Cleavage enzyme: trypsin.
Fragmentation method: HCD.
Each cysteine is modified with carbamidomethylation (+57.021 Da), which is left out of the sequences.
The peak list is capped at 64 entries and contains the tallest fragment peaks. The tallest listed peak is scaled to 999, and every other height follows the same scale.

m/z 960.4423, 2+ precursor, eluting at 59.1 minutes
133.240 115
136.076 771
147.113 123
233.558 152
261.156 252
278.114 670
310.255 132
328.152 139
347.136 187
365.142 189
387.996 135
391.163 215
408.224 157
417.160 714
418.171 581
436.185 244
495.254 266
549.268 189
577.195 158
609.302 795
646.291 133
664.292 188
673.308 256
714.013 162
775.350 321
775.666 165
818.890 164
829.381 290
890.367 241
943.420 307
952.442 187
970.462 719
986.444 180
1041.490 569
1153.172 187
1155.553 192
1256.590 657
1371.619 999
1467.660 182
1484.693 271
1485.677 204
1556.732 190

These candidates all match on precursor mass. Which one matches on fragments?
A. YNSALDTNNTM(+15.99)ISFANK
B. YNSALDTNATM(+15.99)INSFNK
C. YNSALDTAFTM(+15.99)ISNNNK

B
b and y ions with a match: 12 for A, 16 for B and 11 for C.

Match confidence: high
Labelled peaks: 136.076 -> imm Y; 147.113 -> y(1); 261.156 -> y(2); 278.114 -> b(2); 347.136 -> b(3)-H2O; 365.142 -> b(3); 408.224 -> y(3); 418.171 -> b(4)-H2O; 436.185 -> b(4); 495.254 -> y(4); 549.268 -> b(5); 609.302 -> y(5); 646.291 -> b(6)-H2O; 664.292 -> b(6); 952.442 -> y(8)-H2O; 970.462 -> y(8); 1041.490 -> y(9); 1155.553 -> y(10); 1256.590 -> y(11); 1371.619 -> y(12); 1467.660 -> y(13)-NH3; 1484.693 -> y(13)